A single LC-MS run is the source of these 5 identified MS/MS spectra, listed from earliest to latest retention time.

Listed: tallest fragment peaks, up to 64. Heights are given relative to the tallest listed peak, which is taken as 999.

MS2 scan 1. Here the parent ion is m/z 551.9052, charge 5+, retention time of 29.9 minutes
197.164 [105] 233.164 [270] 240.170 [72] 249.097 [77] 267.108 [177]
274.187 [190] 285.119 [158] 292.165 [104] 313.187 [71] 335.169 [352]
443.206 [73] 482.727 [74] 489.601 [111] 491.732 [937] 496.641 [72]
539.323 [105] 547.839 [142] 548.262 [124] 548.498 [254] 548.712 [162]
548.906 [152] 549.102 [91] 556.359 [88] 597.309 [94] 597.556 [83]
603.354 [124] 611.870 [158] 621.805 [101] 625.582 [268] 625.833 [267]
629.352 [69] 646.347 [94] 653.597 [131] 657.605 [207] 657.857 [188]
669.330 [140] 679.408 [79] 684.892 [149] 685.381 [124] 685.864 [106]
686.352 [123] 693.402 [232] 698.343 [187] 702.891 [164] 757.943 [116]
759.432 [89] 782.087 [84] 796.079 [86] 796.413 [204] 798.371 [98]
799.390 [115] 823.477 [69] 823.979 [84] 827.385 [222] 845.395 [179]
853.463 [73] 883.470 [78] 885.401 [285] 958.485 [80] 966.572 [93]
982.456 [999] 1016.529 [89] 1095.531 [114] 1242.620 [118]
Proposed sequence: KKLAQIRQQQYKFLPSELRDEH, probability 99%
Mass error: -1.2 ppm
Share of listed intensity explained: 51%
Precursor neutral mass: 2754.490 Da
Annotation: 982.456 y8, 491.732 y8++, 335.169 y5++, 885.401 y7, 548.498 prec-NH3^5, 693.402 b11++, 796.413 y19+++ iso1, 698.343 internal PSELRD, 267.108 y2-H2O, 285.119 y2, 611.870 b10++, 684.892 b11-NH3++, 547.839 b9++, 669.330 y5, 603.354 b10-NH3++, 1095.531 y9, 292.165 internal YK, 621.805 y10++, 798.371 y6, 796.079 y19+++, 482.727 y8-H2O++, 443.206 y7++, 240.170 b2-NH3, 313.187 internal LAQ

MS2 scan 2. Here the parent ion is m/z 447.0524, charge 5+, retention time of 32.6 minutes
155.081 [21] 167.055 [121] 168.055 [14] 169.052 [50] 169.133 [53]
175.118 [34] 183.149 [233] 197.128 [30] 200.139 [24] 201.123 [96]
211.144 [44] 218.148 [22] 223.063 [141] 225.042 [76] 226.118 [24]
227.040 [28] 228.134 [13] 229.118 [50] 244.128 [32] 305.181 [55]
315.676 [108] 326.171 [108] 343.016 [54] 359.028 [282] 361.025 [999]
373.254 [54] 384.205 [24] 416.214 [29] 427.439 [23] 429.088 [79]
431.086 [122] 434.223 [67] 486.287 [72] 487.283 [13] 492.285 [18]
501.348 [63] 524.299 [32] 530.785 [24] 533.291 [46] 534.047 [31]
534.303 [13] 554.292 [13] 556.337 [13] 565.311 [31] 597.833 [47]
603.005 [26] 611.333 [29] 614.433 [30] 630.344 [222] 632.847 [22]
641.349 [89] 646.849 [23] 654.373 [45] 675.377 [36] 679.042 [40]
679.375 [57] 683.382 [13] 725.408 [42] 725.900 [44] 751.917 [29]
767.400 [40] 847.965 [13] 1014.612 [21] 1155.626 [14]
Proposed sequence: VPIDIDKTKVQNIHPVESAK, probability 99%
Mass error: -2.9 ppm
Share of listed intensity explained: 29%
Precursor neutral mass: 2230.226 Da
Annotation: 630.344 y6, 326.171 internal PID, 315.676 y6++, 201.123 y2-NH3, 641.349 y17+++, 434.223 y4, 679.375 y18+++ iso1, 305.181 y3, 169.133 a2, 533.291 y5, 725.900 y13++, 767.400 y7, 679.042 y18+++, 675.377 y12++, 565.311 y15+++, 197.128 b2, 416.214 y4-H2O, 611.333 y11++, 603.005 y16+++, 384.205 y7++, 200.139 y2-H2O, 218.148 y2

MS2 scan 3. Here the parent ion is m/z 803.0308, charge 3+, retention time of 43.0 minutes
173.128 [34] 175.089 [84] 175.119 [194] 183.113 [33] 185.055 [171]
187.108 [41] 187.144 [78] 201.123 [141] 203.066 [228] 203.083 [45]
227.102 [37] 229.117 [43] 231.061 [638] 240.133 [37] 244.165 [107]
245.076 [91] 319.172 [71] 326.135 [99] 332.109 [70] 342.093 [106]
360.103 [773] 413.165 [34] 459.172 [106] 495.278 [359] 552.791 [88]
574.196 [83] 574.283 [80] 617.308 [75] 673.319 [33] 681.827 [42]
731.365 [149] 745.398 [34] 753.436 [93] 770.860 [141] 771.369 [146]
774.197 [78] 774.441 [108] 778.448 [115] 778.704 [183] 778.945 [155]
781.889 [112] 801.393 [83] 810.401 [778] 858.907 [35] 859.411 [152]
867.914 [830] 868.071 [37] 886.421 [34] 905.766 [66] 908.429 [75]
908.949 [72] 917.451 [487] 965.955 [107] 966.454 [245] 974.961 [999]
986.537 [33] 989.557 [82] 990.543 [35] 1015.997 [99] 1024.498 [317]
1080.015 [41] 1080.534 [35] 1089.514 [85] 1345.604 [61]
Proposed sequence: DDEVDVDGTVEEDLGKSREGSR, probability 99%
Mass error: -3.2 ppm
Share of listed intensity explained: 75%
Precursor neutral mass: 2406.071 Da
Annotation: 974.961 y18++, 867.914 y16++, 810.401 y15++, 360.103 b3, 231.061 b2, 917.451 y17++, 495.278 y9++, 1024.498 y19++, 966.454 y18-NH3++, 203.066 a2, 175.119 y1, 859.411 y16-NH3++, 731.365 y13++, 201.123 internal TV, 781.889 y14++, 965.955 y18-H2O++, 459.172 b4, 342.093 b3-H2O, 245.076 internal DE, 552.791 y10++, 801.393 y15-H2O++, 574.196 b5, 989.557 y9, 617.308 y11++, 319.172 y3, 332.109 a3, 229.117 internal EV, 681.827 y12++, 1080.015 y20-H2O++, 858.907 y16-H2O++, 173.128 internal TV-CO, 183.113 internal TV-H2O, 673.319 y12-NH3++

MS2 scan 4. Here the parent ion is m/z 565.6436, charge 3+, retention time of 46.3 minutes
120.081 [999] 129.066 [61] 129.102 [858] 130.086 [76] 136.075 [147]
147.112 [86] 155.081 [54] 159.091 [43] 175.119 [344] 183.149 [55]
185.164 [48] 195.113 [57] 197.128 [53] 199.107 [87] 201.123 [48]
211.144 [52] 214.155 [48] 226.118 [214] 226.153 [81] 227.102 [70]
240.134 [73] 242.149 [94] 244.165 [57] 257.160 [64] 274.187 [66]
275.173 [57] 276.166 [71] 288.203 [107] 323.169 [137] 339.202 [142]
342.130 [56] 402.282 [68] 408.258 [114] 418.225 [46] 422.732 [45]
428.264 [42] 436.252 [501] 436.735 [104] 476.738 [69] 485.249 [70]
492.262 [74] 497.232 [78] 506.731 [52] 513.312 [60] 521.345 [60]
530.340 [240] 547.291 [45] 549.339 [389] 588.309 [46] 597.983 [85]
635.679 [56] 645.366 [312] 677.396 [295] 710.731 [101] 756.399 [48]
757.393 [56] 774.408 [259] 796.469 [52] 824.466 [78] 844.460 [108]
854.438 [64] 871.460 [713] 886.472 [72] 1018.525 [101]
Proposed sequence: PPQIIQFPEDQKVR, probability 99%
Mass error: -3.6 ppm
Share of listed intensity explained: 64%
Precursor neutral mass: 1693.909 Da
Annotation: 120.081 imm F, 871.460 y7, 436.252 b4, 549.339 b5, 175.119 y1, 645.366 y5, 677.396 b6, 774.408 y6, 530.340 y4, 226.118 internal PQ, 339.202 internal PQI, 323.169 b3, 408.258 a4, 1018.525 y8, 242.149 internal QI, 199.107 internal PE-CO, 824.466 b7, 227.102 internal PE, 402.282 y3, 274.187 y2, 854.438 y7-NH3, 257.160 y2-NH3, 521.345 a5, 513.312 y4-NH3, 195.113 b2, 342.130 internal PED, 796.469 a7, 214.155 internal QI-CO, 756.399 y6-H2O

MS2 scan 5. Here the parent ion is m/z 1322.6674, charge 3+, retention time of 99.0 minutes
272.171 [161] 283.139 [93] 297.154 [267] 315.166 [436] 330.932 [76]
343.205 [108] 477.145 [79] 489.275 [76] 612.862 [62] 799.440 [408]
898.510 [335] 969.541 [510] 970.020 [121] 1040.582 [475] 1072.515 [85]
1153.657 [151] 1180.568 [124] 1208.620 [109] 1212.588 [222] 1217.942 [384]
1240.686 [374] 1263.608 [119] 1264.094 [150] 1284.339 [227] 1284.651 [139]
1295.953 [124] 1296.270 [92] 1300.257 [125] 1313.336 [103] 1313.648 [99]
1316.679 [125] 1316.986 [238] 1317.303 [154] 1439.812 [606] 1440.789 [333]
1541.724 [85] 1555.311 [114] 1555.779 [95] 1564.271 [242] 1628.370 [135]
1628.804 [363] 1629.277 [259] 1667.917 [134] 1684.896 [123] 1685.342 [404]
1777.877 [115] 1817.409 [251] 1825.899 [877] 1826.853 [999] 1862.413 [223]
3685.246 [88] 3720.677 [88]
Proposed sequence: KAPGQLEC(cam)ETAIAALNSC(cam)LRDLDQASLAAVSQQLAPR, probability 90%
Mass error: -7.4 ppm
Share of listed intensity explained: 39%
Precursor neutral mass: 3964.980 Da
Annotation: 1439.812 y14, 969.541 y9, 1040.582 y10, 315.166 internal LNS, 799.440 y7, 1240.686 y12, 898.510 y8, 297.154 internal LNS-H2O, 1316.986 prec-NH3+++, 272.171 y2, 1153.657 y11, 1264.094 b23++, 1667.917 y16, 1316.679 prec-H2O+++, 970.020 y18++, 343.205 y3, 283.139 internal PGQ

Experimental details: Biological source: Homo sapiens. Proteomic study of a single rheumatoid arthritis patient with inadequate response to DMARDs, sampled before and after 4 months of IL6 receptor inhibition with tocilizumab. Five leukocyte populations (CD14, CD4, CD8, CD19, CD56) were isolated by positive enrichment and profiled, with three replicate runs per population and time point. Leukocyte subsets isolated from blood by positive magnetic enrichment of CD14, CD4, CD8, CD19 and CD56; quantitative proteome analysis by LC-MS/MS on a Q Exactive. Sample conditions: clinical group: rheumatoid arthritis; material: CD14+ monocytes; method: LC-MS/MS Q Exactive. How were the ions fragmented? By HCD.